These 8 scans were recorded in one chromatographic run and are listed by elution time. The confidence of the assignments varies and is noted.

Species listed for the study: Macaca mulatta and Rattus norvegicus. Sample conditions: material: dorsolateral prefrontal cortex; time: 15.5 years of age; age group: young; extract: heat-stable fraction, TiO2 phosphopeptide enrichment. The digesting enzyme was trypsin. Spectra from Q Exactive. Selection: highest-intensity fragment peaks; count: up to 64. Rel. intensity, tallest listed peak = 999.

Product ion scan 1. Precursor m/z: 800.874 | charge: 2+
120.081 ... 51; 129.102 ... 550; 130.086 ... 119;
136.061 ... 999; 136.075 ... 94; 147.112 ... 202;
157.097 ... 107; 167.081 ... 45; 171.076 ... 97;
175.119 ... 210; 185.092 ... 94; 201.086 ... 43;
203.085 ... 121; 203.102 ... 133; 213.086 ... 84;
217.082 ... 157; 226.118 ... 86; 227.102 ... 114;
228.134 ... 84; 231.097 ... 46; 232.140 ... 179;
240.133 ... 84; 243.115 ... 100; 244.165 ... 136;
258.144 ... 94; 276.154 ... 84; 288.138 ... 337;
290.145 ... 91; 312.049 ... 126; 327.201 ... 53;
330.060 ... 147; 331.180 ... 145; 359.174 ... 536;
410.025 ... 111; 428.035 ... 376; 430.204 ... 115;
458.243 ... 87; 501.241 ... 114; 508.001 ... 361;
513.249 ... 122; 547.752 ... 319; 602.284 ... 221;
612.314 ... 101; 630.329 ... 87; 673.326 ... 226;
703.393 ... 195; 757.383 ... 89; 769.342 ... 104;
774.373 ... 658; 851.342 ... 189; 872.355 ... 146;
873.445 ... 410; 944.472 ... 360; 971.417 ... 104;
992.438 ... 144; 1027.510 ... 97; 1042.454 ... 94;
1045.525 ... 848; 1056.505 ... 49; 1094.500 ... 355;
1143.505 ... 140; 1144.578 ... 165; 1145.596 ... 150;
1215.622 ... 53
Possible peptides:
1. GVMAVTAVTATAAS(ph)DR | 0.98
What each peak is: 1045.525 -> y11-H3PO4, 774.373 -> y8-H3PO4, 129.102 -> a2, 359.174 -> b4, 873.445 -> y9-H3PO4, 944.472 -> y10-H3PO4, 288.138 -> b3, 673.326 -> y7-H3PO4, 602.284 -> y6-H3PO4, 175.119 -> y1, 872.355 -> y8, 331.180 -> a4, 1143.505 -> y11, 203.085 -> internal-MA, 430.204 -> y4-H3PO4, 501.241 -> y5-H3PO4, 157.097 -> b2, 971.417 -> y9, 612.314 -> b7-H2O, 1042.454 -> y10, 290.145 -> y2, 458.243 -> b5, 630.329 -> b7, 1215.622 -> y13-H3PO4

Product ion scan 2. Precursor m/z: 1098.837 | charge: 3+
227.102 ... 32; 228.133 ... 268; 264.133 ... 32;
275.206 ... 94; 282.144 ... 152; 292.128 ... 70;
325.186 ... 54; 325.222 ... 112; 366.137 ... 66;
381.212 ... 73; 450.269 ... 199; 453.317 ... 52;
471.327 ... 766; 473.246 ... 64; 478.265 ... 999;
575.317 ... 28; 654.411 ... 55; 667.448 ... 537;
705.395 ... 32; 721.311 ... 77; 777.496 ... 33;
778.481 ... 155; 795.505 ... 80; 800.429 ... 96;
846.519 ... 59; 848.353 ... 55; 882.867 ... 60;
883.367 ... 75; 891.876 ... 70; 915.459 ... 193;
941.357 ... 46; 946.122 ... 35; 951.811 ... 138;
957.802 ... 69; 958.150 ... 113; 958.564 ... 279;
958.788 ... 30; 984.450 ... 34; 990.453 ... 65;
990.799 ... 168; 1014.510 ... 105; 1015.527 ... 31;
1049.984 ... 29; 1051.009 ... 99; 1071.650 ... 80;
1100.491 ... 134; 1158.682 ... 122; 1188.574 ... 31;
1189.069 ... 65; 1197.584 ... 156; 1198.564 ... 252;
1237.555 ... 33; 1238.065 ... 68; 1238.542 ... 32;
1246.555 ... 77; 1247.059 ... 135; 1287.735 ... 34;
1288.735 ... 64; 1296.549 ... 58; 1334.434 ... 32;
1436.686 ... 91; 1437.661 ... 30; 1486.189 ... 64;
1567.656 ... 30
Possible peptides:
1. VQPPSPVPPGADVS(ph)DSS(ph)DDESIYQPVPVKK | 0.30
2. VQPPSPVPPGADVSDS(ph)S(ph)DDESIYQPVPVKK | 0.25
3. VQPPSPVPPGADVS(ph)DS(ph)SDDESIYQPVPVKK | 0.25
The fragments leave the site open.
What each peak is for the leading candidate: 478.265 -> internal-PPSPV, 471.327 -> y4, 667.448 -> y6, 958.564 -> y8, 228.133 -> b2, 778.481 -> y7-NH3, 282.144 -> internal-PPS, 1247.059 -> y23-H3PO4++ M+1, 1158.682 -> y10, 325.222 -> internal-PVK, 275.206 -> y2, 1071.650 -> y9, 795.505 -> y7, 1246.555 -> y23-H3PO4++, 381.212 -> internal-PSPV, 325.186 -> b3, 453.317 -> y4-H2O, 1287.735 -> y11, 705.395 -> b7, 264.133 -> internal-PPS-H2O, 575.317 -> internal-PPSPVP

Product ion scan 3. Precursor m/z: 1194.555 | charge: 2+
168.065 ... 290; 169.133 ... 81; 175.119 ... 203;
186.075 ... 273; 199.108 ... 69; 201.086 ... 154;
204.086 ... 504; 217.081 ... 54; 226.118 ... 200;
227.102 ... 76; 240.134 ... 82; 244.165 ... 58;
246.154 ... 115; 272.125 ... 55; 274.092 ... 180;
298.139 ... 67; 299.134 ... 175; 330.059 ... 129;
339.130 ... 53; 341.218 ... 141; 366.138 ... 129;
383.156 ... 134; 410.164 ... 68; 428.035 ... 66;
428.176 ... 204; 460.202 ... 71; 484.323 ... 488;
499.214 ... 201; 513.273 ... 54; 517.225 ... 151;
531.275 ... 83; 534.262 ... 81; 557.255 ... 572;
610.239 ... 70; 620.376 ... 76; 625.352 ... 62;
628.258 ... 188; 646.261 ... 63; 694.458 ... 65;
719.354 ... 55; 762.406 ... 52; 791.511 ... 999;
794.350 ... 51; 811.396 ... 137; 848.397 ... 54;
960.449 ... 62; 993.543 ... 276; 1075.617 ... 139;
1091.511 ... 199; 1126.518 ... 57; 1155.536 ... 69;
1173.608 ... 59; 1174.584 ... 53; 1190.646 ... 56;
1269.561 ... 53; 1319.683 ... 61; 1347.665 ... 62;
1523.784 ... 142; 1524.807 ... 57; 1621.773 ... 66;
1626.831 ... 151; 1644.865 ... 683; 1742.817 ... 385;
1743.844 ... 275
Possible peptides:
1. SGTAEAEPVEEDS(ph)SQPPLPLVR | 0.50
2. SGTAEAEPVEEDSS(ph)QPPLPLVR | 0.40
The fragments leave the site open.
What each peak is for the leading candidate: 791.511 -> y7, 1644.865 -> y15-H3PO4, 484.323 -> y4, 1742.817 -> y15, 428.176 -> b5-H2O, 175.119 -> y1, 499.214 -> b6-H2O, 226.118 -> internal-QP, 628.258 -> b7-H2O, 299.134 -> b4-H2O, 201.086 -> internal-AE, 517.225 -> b6, 1075.617 -> y10-H3PO4, 227.102 -> internal-EP, 199.108 -> internal-EP-CO, 298.139 -> internal-AEP, 694.458 -> y6, 646.261 -> b7, 1319.683 -> y12-H3PO4, 1173.608 -> y10, 1190.646 -> y11-H3PO4, 272.125 -> internal-AEA

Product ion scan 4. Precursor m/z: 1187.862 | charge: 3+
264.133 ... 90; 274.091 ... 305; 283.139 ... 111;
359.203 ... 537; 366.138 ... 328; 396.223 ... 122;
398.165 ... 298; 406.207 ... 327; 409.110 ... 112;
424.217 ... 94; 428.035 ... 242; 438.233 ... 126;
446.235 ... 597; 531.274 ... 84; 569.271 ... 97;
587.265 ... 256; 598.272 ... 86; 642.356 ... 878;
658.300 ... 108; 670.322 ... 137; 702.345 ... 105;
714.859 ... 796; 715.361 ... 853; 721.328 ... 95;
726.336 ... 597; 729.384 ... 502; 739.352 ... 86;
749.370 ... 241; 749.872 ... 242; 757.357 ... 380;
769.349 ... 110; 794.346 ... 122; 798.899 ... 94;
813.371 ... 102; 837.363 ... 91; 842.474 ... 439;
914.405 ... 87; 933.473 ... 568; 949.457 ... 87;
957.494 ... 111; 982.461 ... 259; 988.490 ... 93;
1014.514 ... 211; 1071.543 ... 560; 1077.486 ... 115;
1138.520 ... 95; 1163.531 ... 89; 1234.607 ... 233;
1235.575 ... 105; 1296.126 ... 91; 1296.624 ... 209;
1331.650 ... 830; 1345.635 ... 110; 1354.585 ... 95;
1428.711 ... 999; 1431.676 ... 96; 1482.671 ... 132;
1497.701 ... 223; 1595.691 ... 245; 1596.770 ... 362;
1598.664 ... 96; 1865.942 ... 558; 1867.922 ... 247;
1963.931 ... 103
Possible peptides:
1. SS(ph)PGLYTSPGQDSLQPTAVS(ph)PPYGGDISPVSPSR | 0.40
2. SSPGLYTS(ph)PGQDSLQPTAVS(ph)PPYGGDISPVSPSR | 0.35
3. S(ph)SPGLYTSPGQDSLQPTAVS(ph)PPYGGDISPVSPSR | 0.10
4. SSPGLYT(ph)SPGQDSLQPTAVS(ph)PPYGGDISPVSPSR | 0.10
The fragments leave the site open.
What each peak is for the leading candidate: 1428.711 -> y14, 642.356 -> y6, 715.361 -> y14++ M+1, 1331.650 -> y13, 714.859 -> y14++, 446.235 -> y4, 933.473 -> y19-H3PO4++, 1071.543 -> y11, 1865.942 -> y19-H3PO4, 359.203 -> y3, 729.384 -> y7, 842.474 -> y8, 398.165 -> internal-PGQD, 982.461 -> y19++, 1595.691 -> y15, 749.872 -> y15-H3PO4++ M+1, 749.370 -> y15-H3PO4++, 1234.607 -> y12, 1014.514 -> y10, 1296.624 -> y26-H3PO4++ M+1, 409.110 -> b4, 283.139 -> internal-PGQ, 957.494 -> y9, 1963.931 -> y19, 1598.664 -> b15, 798.899 -> y16-H3PO4++, 424.217 -> b5-H3PO4, 1296.126 -> y26-H3PO4++

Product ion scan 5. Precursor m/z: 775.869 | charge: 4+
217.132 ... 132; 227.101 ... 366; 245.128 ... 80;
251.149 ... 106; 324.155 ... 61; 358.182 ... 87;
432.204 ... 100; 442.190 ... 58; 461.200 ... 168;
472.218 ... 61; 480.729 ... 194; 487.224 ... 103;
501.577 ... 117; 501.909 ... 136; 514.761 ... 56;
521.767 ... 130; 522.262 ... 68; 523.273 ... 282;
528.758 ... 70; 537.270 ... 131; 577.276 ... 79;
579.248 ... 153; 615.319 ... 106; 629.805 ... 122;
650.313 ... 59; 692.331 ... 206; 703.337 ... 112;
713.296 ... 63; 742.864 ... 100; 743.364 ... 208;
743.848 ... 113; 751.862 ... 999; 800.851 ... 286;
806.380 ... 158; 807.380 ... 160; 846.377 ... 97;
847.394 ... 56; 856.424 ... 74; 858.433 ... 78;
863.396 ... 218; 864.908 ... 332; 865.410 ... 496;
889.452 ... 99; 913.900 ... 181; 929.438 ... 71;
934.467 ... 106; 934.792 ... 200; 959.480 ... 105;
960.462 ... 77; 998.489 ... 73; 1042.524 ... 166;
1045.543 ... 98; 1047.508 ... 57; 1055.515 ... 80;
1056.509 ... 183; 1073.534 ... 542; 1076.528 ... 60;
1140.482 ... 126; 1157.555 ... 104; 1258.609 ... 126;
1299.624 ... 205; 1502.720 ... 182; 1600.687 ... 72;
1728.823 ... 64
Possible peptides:
1. LC(cam)EEEAVIADKNNIENLM(ox)S(ph)TLKQWR | 0.35
2. LC(cam)EEEAVIADKNNIENLM(ox)ST(ph)LKQWR | 0.20
The fragments leave the site open.
What each peak is for the leading candidate: 865.410 -> b15++ M+1, 864.908 -> b15++, 1258.609 -> b11, 629.805 -> b11++, 743.848 -> b13++, 245.128 -> y3++, 998.489 -> y7, 1728.823 -> b15

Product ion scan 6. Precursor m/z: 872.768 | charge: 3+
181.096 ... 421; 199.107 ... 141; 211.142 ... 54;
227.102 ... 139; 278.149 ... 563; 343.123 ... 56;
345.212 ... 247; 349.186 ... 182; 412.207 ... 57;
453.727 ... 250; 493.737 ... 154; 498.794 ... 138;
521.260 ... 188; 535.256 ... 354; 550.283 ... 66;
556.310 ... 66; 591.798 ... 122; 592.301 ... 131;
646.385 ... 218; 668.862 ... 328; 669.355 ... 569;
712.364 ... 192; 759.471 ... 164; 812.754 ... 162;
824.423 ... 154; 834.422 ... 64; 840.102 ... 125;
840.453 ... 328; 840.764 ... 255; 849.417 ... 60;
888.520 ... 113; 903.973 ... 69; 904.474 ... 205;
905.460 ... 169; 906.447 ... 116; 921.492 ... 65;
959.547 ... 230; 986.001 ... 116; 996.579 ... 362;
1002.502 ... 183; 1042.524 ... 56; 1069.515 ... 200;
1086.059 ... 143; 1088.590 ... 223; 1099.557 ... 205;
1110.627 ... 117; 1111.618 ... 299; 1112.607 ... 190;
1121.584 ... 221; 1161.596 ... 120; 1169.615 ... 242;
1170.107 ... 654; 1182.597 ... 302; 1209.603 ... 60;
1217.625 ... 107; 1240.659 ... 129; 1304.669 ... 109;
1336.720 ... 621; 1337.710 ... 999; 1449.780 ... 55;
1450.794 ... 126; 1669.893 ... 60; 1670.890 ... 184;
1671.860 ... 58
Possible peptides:
1. T(ph)PPASLYHGYLPENGVLRPEPTK | 0.90
2. TPPAS(ph)LYHGYLPENGVLRPEPTK | 0.10
The fragments leave the site open.
What each peak is for the leading candidate: 1170.107 -> y21++ M+1, 1336.720 -> y12, 278.149 -> b3-H3PO4, 181.096 -> b2-H3PO4, 996.579 -> y9, 535.256 -> b10-H3PO4++, 668.862 -> y12++, 1182.597 -> b11-H3PO4, 453.727 -> b9-H3PO4++, 345.212 -> y3, 1169.615 -> y21++, 1069.515 -> b10-H3PO4, 712.364 -> b7-H3PO4, 349.186 -> b4-H3PO4, 498.794 -> y9++, 592.301 -> b11-H3PO4++ M+1, 840.102 -> p-H3PO4+++, 591.798 -> b11-H3PO4++, 1110.627 -> y10, 906.447 -> b9-H3PO4, 903.973 -> y16++, 849.417 -> b8-H3PO4, 1669.893 -> y15, 1449.780 -> y13

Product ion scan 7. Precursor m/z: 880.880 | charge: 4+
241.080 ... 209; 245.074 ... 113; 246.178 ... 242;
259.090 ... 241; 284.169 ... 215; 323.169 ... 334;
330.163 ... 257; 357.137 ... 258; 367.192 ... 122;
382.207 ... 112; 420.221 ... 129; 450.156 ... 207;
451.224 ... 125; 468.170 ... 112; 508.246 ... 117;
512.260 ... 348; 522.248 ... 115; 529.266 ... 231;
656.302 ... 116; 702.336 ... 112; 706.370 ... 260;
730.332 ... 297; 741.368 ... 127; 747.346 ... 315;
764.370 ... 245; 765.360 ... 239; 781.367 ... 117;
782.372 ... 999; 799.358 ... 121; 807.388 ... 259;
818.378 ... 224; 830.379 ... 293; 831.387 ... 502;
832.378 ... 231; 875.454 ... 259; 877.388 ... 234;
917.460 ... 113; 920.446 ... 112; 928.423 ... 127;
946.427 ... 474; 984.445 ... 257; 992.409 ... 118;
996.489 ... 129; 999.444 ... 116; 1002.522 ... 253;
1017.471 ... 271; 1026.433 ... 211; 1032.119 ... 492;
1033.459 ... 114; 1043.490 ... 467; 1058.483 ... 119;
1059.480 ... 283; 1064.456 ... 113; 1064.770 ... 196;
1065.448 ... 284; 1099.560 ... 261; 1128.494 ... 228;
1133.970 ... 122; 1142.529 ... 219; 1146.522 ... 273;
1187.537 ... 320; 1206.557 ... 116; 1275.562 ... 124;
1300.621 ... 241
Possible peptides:
1. SIEPGSDYYELSDTRES(ph)VHESIDTMSPMHK | 0.35
2. SIEPGSDYYELS(ph)DTRESVHESIDTMSPMHK | 0.30
3. SIEPGSDYYELSDT(ph)RESVHESIDTMSPMHK | 0.15
4. SIEPGS(ph)DYYELSDTRESVHESIDTMSPMHK | 0.05
The fragments leave the site open.
What each peak is for the leading candidate: 831.387 -> y7, 512.260 -> y4, 747.346 -> y13-H2O++, 730.332 -> y6, 1059.480 -> y9, 1146.522 -> y10, 357.137 -> internal-PGSD, 330.163 -> b3, 1128.494 -> y10-H2O, 284.169 -> y2, 1275.562 -> y11, 1133.970 -> y19++, 1064.456 -> y27+++

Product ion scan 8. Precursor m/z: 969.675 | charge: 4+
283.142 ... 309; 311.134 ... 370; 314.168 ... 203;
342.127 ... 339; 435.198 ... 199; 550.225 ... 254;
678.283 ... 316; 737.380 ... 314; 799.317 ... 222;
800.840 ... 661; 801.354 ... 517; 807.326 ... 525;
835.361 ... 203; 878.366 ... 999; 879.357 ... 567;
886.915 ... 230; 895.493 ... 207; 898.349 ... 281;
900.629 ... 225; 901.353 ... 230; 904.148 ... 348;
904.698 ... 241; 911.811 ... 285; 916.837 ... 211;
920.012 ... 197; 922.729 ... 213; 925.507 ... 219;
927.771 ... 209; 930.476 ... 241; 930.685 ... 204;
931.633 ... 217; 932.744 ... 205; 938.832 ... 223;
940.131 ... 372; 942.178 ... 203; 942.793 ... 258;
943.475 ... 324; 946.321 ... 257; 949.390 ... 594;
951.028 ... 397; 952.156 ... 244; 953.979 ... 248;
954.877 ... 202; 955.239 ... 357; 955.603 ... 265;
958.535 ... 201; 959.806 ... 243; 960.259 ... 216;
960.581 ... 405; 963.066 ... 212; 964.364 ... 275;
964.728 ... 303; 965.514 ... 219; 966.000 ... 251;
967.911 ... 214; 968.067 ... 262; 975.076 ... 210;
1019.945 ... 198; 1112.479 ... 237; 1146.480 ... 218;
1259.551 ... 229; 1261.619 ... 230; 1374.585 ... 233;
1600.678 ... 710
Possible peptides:
1. YFLAELLSEPNQTENDALEPEDLS(ph)QAAEQDEMR | 0.90
What each peak is: 878.366 -> y7, 1600.678 -> y14-H3PO4, 800.840 -> y14-H3PO4++, 949.390 -> y8, 807.326 -> y6, 311.134 -> b2, 342.127 -> internal-PED, 678.283 -> y5, 737.380 -> b6, 283.142 -> a2, 550.225 -> y4, 1374.585 -> y12-H3PO4, 1259.551 -> y11-H3PO4, 1146.480 -> y10-H3PO4, 314.168 -> internal-LAE, 435.198 -> y3